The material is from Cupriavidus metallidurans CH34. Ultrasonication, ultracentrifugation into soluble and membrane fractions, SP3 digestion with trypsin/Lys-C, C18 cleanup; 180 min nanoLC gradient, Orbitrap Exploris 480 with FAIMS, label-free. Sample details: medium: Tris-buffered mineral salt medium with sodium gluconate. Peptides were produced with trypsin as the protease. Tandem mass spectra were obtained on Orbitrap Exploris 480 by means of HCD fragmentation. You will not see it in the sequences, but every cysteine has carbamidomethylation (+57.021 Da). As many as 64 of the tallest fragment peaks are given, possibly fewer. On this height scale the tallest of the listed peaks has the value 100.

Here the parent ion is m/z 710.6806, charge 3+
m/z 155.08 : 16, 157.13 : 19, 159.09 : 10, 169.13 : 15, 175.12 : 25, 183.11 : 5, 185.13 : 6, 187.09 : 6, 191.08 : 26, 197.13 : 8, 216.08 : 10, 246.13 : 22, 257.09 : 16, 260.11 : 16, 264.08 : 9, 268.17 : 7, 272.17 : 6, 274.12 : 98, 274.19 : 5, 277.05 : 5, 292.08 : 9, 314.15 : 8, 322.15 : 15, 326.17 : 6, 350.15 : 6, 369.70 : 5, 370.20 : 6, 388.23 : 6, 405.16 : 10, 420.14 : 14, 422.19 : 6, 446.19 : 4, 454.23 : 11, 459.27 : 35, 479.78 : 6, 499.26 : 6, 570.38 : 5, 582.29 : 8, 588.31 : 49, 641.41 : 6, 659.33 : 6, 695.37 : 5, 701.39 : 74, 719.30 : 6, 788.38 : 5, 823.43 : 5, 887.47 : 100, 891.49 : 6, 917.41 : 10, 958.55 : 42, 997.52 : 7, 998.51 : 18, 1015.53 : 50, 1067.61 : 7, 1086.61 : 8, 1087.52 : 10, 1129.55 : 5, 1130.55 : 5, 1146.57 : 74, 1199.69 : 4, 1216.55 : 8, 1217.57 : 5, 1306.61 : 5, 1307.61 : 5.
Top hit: LGPVEVSTMEGIEEHAEFR - probable
Modified residues: none
Theoretical neutral mass: 2129.0099 Da
Precursor error: +4.7 ppm
Share of listed intensity explained: 6%
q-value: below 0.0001
Organism: Cupriavidus metallidurans
Neutral mass: 2129.020 Da
Stretches of unproven order: L1-P3, V4-M9, G11-I12, H15-F18
Identified fragments:
ion	m/z
y1	175.12
y7	917.41
y9	1087.52
y10	1216.55
b3	268.17
y5	659.33
Probably mixed in: YWPGLADGALQPGYAGIRPK (3+), giving b2 350.15, y5 570.38, y6 641.41, y9 958.55, y10 1086.61, y11 1199.69